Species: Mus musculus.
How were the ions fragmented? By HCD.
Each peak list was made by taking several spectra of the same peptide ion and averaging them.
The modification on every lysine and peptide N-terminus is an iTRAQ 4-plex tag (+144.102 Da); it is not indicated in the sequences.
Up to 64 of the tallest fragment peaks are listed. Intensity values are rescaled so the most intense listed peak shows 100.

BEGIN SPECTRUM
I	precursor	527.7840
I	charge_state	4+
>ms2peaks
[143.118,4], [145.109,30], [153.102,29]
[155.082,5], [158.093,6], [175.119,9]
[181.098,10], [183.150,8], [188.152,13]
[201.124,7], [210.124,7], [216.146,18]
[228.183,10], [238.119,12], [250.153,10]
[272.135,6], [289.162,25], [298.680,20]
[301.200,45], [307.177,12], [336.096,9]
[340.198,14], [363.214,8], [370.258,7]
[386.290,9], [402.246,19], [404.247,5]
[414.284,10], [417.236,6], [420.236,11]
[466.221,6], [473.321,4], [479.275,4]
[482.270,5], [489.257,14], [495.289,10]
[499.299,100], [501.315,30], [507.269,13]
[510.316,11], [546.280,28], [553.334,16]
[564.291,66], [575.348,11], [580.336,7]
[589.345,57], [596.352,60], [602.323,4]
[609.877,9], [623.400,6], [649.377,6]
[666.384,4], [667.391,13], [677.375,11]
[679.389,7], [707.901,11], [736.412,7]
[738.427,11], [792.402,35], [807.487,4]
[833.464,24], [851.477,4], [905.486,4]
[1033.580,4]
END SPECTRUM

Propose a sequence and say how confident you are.
AFGSGIDIKPGT(+79.97)PPIGGR
P(correct): 0.99

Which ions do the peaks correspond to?
y1 (175.119), y3 (289.162), y4 (402.246), y5 (499.299), y5++ (250.153), y6 (596.352), y6++ (298.680), y9++ (466.221), y10++ (602.323), b1 (216.146), b2 (363.214), b3 (420.236), b4 (507.269), b5 (564.291), b6 (677.375), b7 (792.402), b8 (905.486), b9++ (589.345), b11++ (666.384), y1-NH3 (158.093), y3-NH3 (272.135), y5-NH3 (482.270), y7-H3PO4 (679.389), y7-H3PO4++ (340.198), y8-H3PO4 (736.412), y9-H3PO4 (833.464), y9-H3PO4++ (417.236), y10-H3PO4++ (553.334), y11-H3PO4++ (609.877), y12-H3PO4++ (667.391), b4-H2O (489.257), b5-H2O (546.280), b9-H2O++ (580.336), b12-H3PO4++ (707.901), a1 (188.152), a4 (479.275), a6 (649.377), PG internal (155.082), PGT(+79.97) internal (336.096), KP internal (370.258), IK internal (386.290), DIK internal (501.315), whole tag (145.109)

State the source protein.
Protein PRRC2C (Prrc2c, Q3TLH4), residues 2614 to 2631.